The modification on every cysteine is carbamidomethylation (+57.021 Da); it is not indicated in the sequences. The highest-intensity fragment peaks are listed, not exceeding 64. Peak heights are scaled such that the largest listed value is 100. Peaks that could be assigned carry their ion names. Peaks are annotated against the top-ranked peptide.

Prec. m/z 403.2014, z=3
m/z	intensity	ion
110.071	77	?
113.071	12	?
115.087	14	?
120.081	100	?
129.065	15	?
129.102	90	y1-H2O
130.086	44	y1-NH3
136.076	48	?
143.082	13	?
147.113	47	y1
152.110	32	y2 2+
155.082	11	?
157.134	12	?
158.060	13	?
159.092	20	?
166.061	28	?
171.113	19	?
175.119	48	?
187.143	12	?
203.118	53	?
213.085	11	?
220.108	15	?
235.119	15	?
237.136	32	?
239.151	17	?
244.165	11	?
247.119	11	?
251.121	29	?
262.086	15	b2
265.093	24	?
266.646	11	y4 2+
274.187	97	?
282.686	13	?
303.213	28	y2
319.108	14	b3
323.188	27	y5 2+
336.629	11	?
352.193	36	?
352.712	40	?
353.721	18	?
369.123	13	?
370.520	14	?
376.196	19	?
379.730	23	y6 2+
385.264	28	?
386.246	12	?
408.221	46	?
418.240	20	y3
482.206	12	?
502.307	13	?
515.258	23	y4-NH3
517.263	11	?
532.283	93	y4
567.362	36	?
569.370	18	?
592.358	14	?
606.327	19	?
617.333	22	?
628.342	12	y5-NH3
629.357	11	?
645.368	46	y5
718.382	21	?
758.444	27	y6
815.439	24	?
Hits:
#1 M[Oxidation]NGMLLNDRK 98%
PTMs: oxidation on M1
Formula: C48H86N16O16S2
Monoisotopic mass: 1206.5849 Da
Explained intensity: 31%
Measured neutral mass: 1206.582 Da
Order not shown by the fragments: M1-N2

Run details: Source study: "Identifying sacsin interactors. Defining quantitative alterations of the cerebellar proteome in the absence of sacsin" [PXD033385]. The study's record names Homo sapiens and Mus musculus. Conditions of this sample: strain: C57BL/6; material: cerebellum; genotype: Sacs knockout; extract: whole tissue lysate (8 M urea); method: Orbitrap Exploris 480. Digested with trypsin. The technique used to fragment the peptides was HCD.